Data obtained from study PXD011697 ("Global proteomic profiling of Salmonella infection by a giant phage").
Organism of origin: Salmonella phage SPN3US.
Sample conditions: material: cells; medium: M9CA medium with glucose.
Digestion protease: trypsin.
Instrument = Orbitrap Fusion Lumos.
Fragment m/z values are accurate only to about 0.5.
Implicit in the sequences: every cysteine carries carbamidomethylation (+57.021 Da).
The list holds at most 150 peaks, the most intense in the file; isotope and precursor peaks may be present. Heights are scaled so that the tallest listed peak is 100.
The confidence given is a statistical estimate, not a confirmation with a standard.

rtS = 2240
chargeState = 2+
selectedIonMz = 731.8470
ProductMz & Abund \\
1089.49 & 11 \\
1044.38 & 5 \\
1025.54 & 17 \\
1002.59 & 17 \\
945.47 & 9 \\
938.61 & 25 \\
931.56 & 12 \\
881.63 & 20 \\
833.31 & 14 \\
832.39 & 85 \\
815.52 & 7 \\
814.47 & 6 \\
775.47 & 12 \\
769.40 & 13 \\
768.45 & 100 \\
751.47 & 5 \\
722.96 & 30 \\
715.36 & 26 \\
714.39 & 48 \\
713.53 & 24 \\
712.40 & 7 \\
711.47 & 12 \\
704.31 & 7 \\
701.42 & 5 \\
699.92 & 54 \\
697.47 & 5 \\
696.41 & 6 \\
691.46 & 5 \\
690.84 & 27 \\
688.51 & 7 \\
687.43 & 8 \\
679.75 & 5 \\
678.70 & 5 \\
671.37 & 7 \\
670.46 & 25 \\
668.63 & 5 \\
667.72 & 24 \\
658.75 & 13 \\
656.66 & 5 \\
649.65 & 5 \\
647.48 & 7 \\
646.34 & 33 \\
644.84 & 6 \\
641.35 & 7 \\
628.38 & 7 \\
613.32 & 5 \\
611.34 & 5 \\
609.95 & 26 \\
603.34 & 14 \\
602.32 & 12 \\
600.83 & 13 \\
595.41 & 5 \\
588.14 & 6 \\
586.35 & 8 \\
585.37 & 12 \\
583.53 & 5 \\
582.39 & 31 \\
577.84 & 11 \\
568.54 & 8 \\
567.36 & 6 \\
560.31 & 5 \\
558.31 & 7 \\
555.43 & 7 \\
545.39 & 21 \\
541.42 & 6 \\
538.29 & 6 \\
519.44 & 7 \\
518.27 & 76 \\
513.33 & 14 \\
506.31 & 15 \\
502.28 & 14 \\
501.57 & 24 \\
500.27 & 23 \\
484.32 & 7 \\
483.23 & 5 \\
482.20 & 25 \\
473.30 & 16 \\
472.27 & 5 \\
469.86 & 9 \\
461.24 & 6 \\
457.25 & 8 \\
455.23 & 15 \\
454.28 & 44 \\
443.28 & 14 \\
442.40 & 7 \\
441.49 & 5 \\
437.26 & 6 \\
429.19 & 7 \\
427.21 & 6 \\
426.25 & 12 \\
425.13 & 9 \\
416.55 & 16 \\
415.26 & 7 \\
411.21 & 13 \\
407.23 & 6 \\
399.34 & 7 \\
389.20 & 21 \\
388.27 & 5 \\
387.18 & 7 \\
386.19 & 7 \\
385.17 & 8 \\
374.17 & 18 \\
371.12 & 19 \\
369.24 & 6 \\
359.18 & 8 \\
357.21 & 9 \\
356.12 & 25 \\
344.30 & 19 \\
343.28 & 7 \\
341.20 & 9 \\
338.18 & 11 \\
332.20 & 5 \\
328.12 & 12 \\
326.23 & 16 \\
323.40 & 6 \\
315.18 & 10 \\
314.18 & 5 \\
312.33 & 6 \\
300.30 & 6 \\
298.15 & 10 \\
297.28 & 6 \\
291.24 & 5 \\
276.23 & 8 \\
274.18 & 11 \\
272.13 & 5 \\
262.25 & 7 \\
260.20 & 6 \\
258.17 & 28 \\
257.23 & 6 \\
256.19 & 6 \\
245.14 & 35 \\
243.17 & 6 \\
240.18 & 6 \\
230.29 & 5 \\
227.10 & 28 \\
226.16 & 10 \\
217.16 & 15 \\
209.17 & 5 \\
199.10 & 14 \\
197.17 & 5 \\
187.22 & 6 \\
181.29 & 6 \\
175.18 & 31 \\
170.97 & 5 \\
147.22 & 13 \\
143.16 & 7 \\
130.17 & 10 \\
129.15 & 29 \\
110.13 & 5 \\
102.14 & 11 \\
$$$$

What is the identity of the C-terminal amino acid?
R, that is, arginine.

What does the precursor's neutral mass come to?
1461.679 Da, found by subtracting 1.00728 from the m/z and multiplying the difference by 2.

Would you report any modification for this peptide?
Yes, the peptide bears oxidation on M11.

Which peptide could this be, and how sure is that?
EDESGIGEKPM(ox)VR, high

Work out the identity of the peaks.
a1 102.14, y1 175.18, a2 217.16, b2-H2O 227.10, b2 245.14, y2-H2O 256.19, y2-NH3 257.23, y2 274.18, b3-H2O 356.12, b3-H2O isotope 357.21, b3 374.17, b4 461.24, y8++ or b9++ 473.30, y4-H2O or b5-H2O 500.27, y4 518.27, y4 isotope 519.44, y10++ 545.39, y11++ 609.95, b6-H2O 613.32, y5-H2O 628.38, y5 646.34, y5 isotope 647.48, p-H2O++ 722.96, y6 775.47, y7-H2O 814.47, y7 832.39, y7 isotope 833.31, b9 or y8 945.47, y9 1002.59, y10 1089.49

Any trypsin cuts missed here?
Missed sites: 0.

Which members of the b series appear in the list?
b2, b3 and b4.